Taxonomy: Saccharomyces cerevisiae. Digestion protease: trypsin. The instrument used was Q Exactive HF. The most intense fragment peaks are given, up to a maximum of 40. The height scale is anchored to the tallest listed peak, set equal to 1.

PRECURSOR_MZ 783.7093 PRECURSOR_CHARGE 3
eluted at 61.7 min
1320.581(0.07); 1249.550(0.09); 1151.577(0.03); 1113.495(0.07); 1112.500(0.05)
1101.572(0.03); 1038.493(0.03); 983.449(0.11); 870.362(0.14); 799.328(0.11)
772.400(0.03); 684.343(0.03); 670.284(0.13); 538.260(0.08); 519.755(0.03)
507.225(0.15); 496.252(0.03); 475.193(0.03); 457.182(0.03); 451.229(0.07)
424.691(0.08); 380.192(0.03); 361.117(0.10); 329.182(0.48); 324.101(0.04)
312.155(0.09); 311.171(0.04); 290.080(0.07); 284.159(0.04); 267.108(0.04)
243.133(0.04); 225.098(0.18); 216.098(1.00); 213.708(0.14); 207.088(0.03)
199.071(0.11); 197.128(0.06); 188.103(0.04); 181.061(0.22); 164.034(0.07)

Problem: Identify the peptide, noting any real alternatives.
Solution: SQLLYSHSLAHELAEYC[+57.0215]EAK (very high)

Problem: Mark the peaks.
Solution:
- a2, 188.103
- b2-NH3, 199.071
- int(SH-H2O), 207.088
- b2, 216.098
- int(SH), 225.098
- int(EL), 243.133
- int(HE), 267.108
- int(C[+57.0215]E), 290.080
- b3-H2O, 311.171
- b3-NH3, 312.155
- int(YC[+57.0215]), 324.101
- b3, 329.182
- int(C[+57.0215]EA), 361.117
- int(HEL), 380.192
- int(LAHE), 451.229
- int(YSHS), 475.193
- y4, 507.225
- y5, 670.284
- y6, 799.328
- y7, 870.362
- y8, 983.449
- y9, 1112.500
- y9 M+1, 1113.495
- y10, 1249.550
- y11, 1320.581

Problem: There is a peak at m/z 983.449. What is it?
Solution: At m/z 983.449 the ion is y8, which denotes the last 8 residues (LAEYCEAK), charge 1+.

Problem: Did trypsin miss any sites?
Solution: Zero missed sites.